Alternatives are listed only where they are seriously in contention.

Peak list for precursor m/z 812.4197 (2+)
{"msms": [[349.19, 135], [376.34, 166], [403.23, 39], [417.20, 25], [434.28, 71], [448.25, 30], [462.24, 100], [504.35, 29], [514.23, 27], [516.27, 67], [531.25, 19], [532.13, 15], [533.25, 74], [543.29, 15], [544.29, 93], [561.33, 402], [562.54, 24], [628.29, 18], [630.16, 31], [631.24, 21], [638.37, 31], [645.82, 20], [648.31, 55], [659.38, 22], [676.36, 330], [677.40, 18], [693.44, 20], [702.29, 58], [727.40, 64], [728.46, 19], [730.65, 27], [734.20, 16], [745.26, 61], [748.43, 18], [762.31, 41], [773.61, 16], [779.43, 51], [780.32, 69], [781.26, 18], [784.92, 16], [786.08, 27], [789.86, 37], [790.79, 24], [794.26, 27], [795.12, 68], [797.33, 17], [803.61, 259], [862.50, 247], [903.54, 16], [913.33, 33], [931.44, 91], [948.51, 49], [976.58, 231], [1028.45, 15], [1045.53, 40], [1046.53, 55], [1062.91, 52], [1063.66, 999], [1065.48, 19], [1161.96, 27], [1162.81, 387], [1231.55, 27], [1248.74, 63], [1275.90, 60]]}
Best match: YGQIVSNWDGQK(tmt) (prob. 0.99)
PTMs: a TMT 6/10/11-plex tag on K12 | Theoretical neutral mass: 1622.8256 Da | Precursor mass error: -0.4 ppm | Matched intensity: 77% | Bond coverage: 8 of 11 | Organism: Paratrimastix pyriformis
Peak labels:
* 376.34 = y1 +K(tmt)
* 504.35 = y2 +Q
* 676.36 = y4 +DG
* 862.50 = y5 +W
* 976.58 = y6 +N
* 1063.66 = y7 +S
* 1162.81 = y8 +V
* 1275.90 = y9 +I
* 638.37 = y9(2+)
* 349.19 = b3 +YGQ
* 462.24 = b4 +I
* 648.31 = b6 +VS
* 762.31 = b7 +N
* 948.51 = b8 +W
* 1248.74 = b11 +DGQ
* 659.38 = y4-17
* 544.29 = b5-17
* 745.26 = b7-17
* 931.44 = b8-17
* 1231.55 = b11-17
* 434.28 = a4
* 533.25 = a5
* 561.33 = y3 or b5
* 803.61 = precursor-18(2+)
* 677.40 = y4 M+1

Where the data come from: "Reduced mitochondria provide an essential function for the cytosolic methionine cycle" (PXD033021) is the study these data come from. The biological material was derived from Paratrimastix pyriformis. The sample: material: cells; tmt channels: differential centrifugation subcellular fractions (LOPIT). Digestion was done with trypsin. Note that the data were acquired on Orbitrap Fusion with CID fragmentation. Expect fragment mass errors of up to 0.5 m/z.